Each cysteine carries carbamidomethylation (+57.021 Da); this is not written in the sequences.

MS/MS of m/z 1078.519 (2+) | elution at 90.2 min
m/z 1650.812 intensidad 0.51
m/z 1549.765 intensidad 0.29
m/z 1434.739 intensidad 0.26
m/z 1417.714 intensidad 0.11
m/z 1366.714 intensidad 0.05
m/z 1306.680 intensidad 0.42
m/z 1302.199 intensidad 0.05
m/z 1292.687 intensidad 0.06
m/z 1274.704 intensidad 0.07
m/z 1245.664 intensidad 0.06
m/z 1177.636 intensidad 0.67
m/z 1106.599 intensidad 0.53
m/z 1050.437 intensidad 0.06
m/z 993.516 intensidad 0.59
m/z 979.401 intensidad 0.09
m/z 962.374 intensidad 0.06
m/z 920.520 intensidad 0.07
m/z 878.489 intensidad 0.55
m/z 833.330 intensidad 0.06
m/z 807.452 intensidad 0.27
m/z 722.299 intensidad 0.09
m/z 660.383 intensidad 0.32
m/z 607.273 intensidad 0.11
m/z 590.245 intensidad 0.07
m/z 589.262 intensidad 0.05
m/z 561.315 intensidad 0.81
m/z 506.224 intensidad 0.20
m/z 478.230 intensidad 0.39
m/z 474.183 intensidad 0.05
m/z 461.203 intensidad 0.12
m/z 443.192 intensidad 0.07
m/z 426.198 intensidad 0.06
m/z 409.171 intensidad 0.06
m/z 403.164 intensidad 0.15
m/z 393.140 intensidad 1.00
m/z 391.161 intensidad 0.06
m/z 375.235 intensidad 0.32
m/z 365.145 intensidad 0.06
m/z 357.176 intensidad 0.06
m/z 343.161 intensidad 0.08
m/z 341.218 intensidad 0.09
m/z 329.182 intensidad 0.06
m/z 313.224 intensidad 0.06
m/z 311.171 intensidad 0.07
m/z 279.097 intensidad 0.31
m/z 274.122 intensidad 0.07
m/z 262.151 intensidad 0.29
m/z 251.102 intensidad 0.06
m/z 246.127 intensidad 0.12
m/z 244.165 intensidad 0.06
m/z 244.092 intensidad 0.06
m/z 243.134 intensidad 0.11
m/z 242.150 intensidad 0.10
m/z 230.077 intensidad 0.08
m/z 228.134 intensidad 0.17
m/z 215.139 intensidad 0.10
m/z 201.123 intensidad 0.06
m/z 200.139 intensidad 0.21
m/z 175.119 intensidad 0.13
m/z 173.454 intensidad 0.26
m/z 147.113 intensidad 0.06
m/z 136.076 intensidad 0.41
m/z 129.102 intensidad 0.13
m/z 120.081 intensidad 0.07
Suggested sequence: YDNITDQEALDAFVWLSR
Match probability: 99%
Other contenders: none in contention
Modified residues: none | Chemical formula: C97H142N24O32 | Calculated monoisotopic mass: 2155.0222 Da | Bond coverage: 16 of 17 | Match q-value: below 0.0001 | Protein's organism: Sulfurospirillum multivorans | Precursor neutral mass: 2155.023 Da | Residues whose order the peaks leave open: Y1-D2
Ions assigned:
mz,ion
175.119,y1
262.151,y2
375.235,y3
561.315,y4
660.383,y5
807.452,y6
878.489,y7
993.516,y8
1106.599,y9
1177.636,y10
1306.680,y11
1434.739,y12
1549.765,y13
1650.812,y14
279.097,b2
393.140,b3
506.224,b4
607.273,b5
722.299,b6
979.401,b8
1050.437,b9
1417.714,y12-NH3
589.262,b5-H2O
590.245,b5-NH3
833.330,b7-NH3
962.374,b8-NH3
251.102,a2
365.145,a3
478.230,a4
200.139,NI-CO internal
201.123,LS internal
215.139,IT internal
228.134,NI internal
230.077,DN internal
244.092,DQ internal
311.171,NIT-H2O internal
329.182,NIT internal
343.161,DNI internal
474.183,TDQE internal
120.081,Imm-F
136.076,Imm-Y

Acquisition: The study's record names Sulfurospirillum multivorans and Sulfurospirillum cavolei NBRC 109482. The sample: material: cells; extract: crude extract, short SDS gel cleanup. Proteins were digested with trypsin. Precursors were fragmented using HCD; instrument: Orbitrap Fusion.